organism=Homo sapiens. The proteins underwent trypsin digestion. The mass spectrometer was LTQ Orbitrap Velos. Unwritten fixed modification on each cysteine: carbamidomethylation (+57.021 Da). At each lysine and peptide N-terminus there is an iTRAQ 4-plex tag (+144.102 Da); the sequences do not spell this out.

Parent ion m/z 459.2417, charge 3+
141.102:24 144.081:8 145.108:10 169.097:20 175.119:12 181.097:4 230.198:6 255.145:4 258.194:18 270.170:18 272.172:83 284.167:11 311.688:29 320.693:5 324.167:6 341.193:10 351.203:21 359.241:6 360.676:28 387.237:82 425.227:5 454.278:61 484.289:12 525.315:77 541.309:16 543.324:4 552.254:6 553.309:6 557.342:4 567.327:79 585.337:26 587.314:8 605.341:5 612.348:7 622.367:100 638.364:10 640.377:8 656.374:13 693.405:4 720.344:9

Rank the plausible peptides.
1) LEPTAPALS[Phospho]PR 99%

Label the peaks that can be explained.
141.102 internal-AP-28; 145.108 tag ion; 169.097 internal-AP; 175.119 y1; 230.198 a1; 255.145 y2-17; 258.194 b1; 272.172 y2; 311.688 y6-98^2+; 341.193 y3-98; 359.241 a2; 360.676 y6^2+; 387.237 b2; 454.278 y4-98; 484.289 b3; 525.315 y5-98; 552.254 y4; 557.342 a4; 567.327 b4-18; 585.337 b4; 622.367 y6-98; 638.364 b5-18; 656.374 b5; 693.405 y7-98; 720.344 y6